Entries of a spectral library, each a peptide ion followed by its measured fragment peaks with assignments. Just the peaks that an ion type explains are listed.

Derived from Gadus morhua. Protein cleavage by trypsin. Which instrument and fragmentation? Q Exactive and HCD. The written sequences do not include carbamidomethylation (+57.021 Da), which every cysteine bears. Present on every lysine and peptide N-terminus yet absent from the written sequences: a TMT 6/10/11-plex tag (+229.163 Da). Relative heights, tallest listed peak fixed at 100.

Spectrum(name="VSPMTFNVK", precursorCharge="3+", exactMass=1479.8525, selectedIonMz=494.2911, mz_array=[120.081, 230.170, 262.119, 301.244, 329.239, 376.276, 388.276, 398.260, 416.271, 475.344, 485.329, 513.323, 572.361, 589.387, 616.369, 644.364, 717.416, 719.432, 727.402, 736.456, 745.412, 820.476, 892.480], intensity_array=[100, 68, 6, 10, 26, 93, 5, 13, 64, 35, 6, 4, 17, 35, 18, 42, 10, 8, 25, 7, 26, 4, 4], label=["immonium F", "whole tag", "int. FN", "a1", "b1", "y1", "a2", "b2-H2O", "b2", "y2", "a3", "b3", "y3-NH3", "y3", "a4", "b4", "a5", "y4-NH3", "b5-H2O", "y4", "b5", "y5-NH3", "b6"])
Probability correct: 0.99

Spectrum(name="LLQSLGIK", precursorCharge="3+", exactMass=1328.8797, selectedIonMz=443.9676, mz_array=[143.118, 171.113, 173.128, 201.123, 230.170, 315.259, 343.254, 359.249, 376.275, 428.343, 456.338, 489.360, 546.381, 556.402, 584.397, 643.434, 653.418, 659.465, 671.429, 746.497, 784.513, 841.534], intensity_array=[11, 3, 7, 3, 33, 11, 43, 2, 85, 5, 56, 20, 100, 7, 52, 11, 32, 5, 41, 4, 5, 10], label=["int. LG-CO", "int. LG", "int. SL-CO", "int. SL", "whole tag", "a1", "b1", "y1-NH3", "y1", "a2", "b2", "y2", "y3", "a3", "b3", "a4", "b4-H2O", "y4", "b4", "y5", "b5", "b6"])
Probability correct: 0.99